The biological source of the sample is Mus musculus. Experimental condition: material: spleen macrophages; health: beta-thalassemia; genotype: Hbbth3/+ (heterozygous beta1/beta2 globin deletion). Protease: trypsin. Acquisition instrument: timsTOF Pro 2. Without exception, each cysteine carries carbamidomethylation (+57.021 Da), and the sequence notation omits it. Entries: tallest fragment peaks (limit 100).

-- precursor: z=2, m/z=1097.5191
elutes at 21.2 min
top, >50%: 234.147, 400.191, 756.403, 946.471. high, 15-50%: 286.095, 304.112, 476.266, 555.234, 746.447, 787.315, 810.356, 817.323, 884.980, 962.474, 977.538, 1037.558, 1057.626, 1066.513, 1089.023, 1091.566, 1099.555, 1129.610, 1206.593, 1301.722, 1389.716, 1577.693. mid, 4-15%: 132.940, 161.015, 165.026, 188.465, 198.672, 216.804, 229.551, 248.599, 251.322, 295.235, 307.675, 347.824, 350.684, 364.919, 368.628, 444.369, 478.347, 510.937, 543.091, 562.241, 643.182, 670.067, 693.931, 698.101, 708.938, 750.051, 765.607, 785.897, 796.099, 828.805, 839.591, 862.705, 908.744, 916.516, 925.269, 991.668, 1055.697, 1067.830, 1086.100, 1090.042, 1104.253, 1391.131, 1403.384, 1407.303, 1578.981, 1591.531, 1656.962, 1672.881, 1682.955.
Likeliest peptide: SSEVGTDEALDDTQKAAELSK
Match confidence: very likely, 90%
Lower-ranked matches: nothing close
Molecular formula: C89H148N24O40
Precursor mass error: -2.2 ppm
Share of listed intensity explained: 20%
Cleavages seen: 5 of 20
Protein: STE20-like serine/threonine-protein kinase (Slk, O54988)
Organism: Mus musculus
Observed mass: 2193.024 Da
Identified fragments:
m/z 234.147: y2
m/z 746.447: y7
m/z 476.266: y4
m/z 1089.023: precursor-NH3²⁺
m/z 304.112: b3
m/z 787.315: b8-H2O
m/z 1389.716: y13